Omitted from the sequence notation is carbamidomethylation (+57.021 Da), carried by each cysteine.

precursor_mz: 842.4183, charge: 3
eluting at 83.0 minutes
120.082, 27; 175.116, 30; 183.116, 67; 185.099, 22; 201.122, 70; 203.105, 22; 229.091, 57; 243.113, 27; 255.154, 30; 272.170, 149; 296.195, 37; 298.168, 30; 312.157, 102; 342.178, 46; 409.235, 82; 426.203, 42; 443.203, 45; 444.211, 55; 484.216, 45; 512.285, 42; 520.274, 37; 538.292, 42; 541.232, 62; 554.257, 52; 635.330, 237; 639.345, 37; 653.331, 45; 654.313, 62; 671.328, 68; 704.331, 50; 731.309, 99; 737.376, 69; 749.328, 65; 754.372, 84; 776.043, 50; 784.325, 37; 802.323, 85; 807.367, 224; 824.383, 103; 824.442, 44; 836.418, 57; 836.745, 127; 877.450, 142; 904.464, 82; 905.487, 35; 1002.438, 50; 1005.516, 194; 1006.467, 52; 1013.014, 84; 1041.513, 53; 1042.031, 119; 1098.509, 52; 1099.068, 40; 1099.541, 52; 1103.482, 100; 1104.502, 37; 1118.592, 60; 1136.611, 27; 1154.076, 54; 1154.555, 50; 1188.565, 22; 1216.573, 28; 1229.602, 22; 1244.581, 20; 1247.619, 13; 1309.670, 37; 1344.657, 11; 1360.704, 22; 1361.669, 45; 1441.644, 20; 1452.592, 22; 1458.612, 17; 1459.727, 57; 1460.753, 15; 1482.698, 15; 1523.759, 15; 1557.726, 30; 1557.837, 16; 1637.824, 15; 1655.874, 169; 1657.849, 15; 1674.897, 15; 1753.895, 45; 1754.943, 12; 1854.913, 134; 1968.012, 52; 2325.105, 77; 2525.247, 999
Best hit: VTENGGLTPVVNQLTSLS(+79.97)PEHPR, probability 98%
Modified residues: phosphorylation on S18; Chemical formula: C105H174N31O39P; Precursor error: +0.3 ppm; Intensity explained: 68%; Precursor neutral mass: 2524.233 Da; Order not fixed by the main ion series: V1-T2, E3-N4, P9-V10, V11-N12, S16-L17, P19-E20
Identified fragments: y1 175.116 | b2-H2O 183.116 | b2 201.122 | int. NGG 229.091 | y2 272.170 | int. PVV 296.195 | b3-H2O 312.157 | int. VNQ 342.178 | y3 409.235 | b4-H2O 426.203 | b4 444.211 | b6-NH3 541.232 | y5 635.330 | b7-H2O 653.331 | b7-NH3 654.313 | b7 671.328 | b8-H2O 754.372 | y6-H2O 784.325 | y6 802.323 | precursor-H2O+++ 836.418 | precursor-NH3+++ 836.745 | y15++ 877.450 | y8-H3PO4 904.464 | y8 1002.438 | y9-H3PO4 1005.516 | y18++ 1013.014 | y19++ 1041.513 | y9 1103.482 | y10-H3PO4 1118.592 | y21-H2O++ 1154.076 | y21-NH3++ 1154.555 | y10 1216.573 | b13 1309.670 | y11 1344.657 | y12-H3PO4 1360.704 | y12-NH3 1441.644 | y13 1557.726 | y15-H3PO4 1655.874 | y15 1753.895 | y16 1854.913 | y17 1968.012 | y21 2325.105 | precursor 2525.247

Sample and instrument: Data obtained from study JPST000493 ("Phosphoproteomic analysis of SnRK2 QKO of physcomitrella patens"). Conditions of this sample: organism: Physcomitrella patens. Proteins were proteolysed with trypsin. The spectra were recorded on TripleTOF 5600.